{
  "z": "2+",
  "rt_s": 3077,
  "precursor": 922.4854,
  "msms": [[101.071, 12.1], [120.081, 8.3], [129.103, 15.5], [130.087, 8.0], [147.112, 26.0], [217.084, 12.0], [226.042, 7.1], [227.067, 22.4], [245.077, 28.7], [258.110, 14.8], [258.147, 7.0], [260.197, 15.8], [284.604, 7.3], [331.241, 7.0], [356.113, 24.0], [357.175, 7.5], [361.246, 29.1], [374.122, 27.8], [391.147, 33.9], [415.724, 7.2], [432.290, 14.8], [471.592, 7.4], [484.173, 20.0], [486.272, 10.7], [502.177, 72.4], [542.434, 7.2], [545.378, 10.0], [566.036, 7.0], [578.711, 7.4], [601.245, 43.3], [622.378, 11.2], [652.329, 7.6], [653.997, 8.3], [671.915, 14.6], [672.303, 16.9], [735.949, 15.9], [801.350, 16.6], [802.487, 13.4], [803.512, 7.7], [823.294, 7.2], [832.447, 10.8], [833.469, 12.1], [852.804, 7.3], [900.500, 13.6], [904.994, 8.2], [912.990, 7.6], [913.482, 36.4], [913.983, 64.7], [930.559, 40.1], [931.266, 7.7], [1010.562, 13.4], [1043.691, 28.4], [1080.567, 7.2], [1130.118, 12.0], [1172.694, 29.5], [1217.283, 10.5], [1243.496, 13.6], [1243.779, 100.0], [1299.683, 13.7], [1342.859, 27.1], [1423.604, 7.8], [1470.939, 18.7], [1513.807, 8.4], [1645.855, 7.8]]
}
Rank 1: (ac)-DSEQVAELKQELATLK (near certain)
Calculated mass: 1842.9575 Da
Source protein: General vesicular transport factor p115 (USO1, O60763)
Residues: 783-798
Species: Homo sapiens
Order not fixed by the main ion series: D1-S2, E7-L8, K9-L12
What each peak is: 147.112 y1 | 260.197 y2 | 361.246 y3 | 432.290 y4 | 930.559 y8 | 1172.694 y10 | 622.378 y11^2+ | 245.077 b2 | 374.122 b3 | 502.177 b4 | 601.245 b5 | 129.103 y1-18 | 130.087 y1-17 | 227.067 b2-18 | 356.113 b3-18 | 484.173 b4-18 | 217.084 a2 | 913.482 parent-18^2+ | 913.983 parent-17^2+ | 258.110 int. EQ | 357.175 int. EQV | 101.071 imm Q

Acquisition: Sample: Homo sapiens. The peptides result from digestion with trypsin. Dissociation method: HCD.